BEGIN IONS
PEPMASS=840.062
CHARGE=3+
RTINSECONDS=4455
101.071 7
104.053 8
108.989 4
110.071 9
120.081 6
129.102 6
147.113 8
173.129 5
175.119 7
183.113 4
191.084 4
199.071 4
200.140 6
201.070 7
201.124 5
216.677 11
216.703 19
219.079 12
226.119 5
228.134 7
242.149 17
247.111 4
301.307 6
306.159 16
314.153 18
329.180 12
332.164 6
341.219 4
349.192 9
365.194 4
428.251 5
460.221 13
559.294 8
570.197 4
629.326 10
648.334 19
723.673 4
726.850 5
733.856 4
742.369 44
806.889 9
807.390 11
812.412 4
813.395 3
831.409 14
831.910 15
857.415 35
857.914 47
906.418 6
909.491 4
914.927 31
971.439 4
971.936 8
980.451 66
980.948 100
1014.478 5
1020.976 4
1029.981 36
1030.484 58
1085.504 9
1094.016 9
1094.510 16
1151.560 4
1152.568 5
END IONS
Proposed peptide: MSLQVMDTEPEGQSPPRSIEMR
Match probability: 99%
PTMs: none
Molecular formula: C103H172N30O37S3
Monoisotopic mass: 2517.1662 Da
Precursor neutral mass: 2517.164 Da
Marked peaks: 175.119 y1+ | 306.159 y2+ | 629.326 y11++ | 742.369 y13++ | 806.889 y14++ | 857.415 y15++ | 914.927 y16++ | 980.451 y17++ | 1029.981 y18++ | 1094.016 y19++ | 219.079 b2+ | 332.164 b3+ | 460.221 b4+ | 559.294 b5+ | 906.418 b8+ | 733.856 y13-NH3++ | 971.439 y17-H2O++ | 971.936 y17-NH3++ | 1020.976 y18-H2O++ | 1085.504 y19-NH3++ | 201.070 b2-H2O+ | 314.153 b3-H2O+ | 191.084 a2+ | 173.129 internal-SL-CO | 183.113 internal-SL-H2O | 200.140 internal-QV-CO | 201.124 internal-SL | 228.134 internal-QV | 242.149 internal-LQ | 329.180 internal-SLQ | 341.219 internal-LQV | 428.251 internal-SLQV | 101.071 imm. Q | 104.053 imm. M | 807.390 y14++ isotope | 857.914 y15++ isotope | 980.948 y17++ isotope | 1030.484 y18++ isotope | 1094.510 y19++ isotope

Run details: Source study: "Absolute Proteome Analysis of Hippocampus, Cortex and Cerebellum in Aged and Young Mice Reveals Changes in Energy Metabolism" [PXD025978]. The sample is from Mus musculus. Conditions of this sample: strain: C57BL/10J; extract: SDS lysate, MED FASP LysC and trypsin digest. Proteolysis was carried out with trypsin. Note that the data were acquired on Q Exactive HF with HCD fragmentation.